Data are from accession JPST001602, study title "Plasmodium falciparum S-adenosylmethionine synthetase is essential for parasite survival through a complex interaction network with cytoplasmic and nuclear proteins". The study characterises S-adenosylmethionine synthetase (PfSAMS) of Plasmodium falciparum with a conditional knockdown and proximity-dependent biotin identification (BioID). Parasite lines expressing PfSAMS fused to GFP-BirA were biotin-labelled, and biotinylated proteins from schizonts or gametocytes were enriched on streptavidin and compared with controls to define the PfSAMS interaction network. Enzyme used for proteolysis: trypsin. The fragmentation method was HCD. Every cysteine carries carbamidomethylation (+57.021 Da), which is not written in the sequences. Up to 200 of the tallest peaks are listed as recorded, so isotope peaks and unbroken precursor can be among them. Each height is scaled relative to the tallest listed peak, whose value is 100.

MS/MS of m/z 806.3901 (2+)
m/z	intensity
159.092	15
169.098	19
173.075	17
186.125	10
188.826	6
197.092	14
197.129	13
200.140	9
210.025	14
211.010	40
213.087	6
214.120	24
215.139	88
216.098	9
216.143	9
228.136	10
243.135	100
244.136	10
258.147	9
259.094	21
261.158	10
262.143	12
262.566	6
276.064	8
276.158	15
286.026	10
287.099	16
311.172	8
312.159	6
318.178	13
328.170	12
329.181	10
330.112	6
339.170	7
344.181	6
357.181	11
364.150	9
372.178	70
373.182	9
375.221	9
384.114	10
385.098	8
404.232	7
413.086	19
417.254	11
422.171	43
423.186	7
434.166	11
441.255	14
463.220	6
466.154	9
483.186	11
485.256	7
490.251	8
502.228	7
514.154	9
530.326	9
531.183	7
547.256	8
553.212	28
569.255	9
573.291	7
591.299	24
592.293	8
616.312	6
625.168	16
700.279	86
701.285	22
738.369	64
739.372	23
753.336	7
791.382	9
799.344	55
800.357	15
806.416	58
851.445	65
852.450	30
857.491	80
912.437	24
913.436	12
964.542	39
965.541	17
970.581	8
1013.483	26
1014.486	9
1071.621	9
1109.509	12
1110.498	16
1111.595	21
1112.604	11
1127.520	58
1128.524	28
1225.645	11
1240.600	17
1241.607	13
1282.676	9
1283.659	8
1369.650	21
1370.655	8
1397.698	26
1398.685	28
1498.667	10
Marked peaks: a2+ = 215.139, a2+ iso1 = 216.143, b2+ = 243.135, b2+ iso1 = 244.136, y2+ = 262.143, internal INT-H2O = 311.172, internal INT = 329.181, a3+ = 344.181, b3+ = 372.178, b3+ iso1 = 373.182, y3+ = 422.171, b4+ = 485.256, y4+ = 553.212, y5+ = 700.279, y5+ iso1 = 701.285, y6+ = 799.344, y7+ = 912.437, y7+ iso1 = 913.436, y8+ = 1013.483, y8+ iso1 = 1014.486, y9-H2O+ = 1109.509, y9-NH3+ = 1110.498, y9+ = 1127.520, y9+ iso1 = 1128.524, y10+ = 1240.600, y10+ iso1 = 1241.607, y11+ = 1369.650, y11+ iso1 = 1370.655, y12+ = 1498.667
Assignment: IEEINTLVFMCDK
Estimated probability: 0.90
Runners-up: none in contention
Modified residues: only the fixed ones; Calculated mass: 1610.7684 Da; Mass error: -1.7 ppm; Bonds covered: 11 of 12; Neutral mass: 1610.766 Da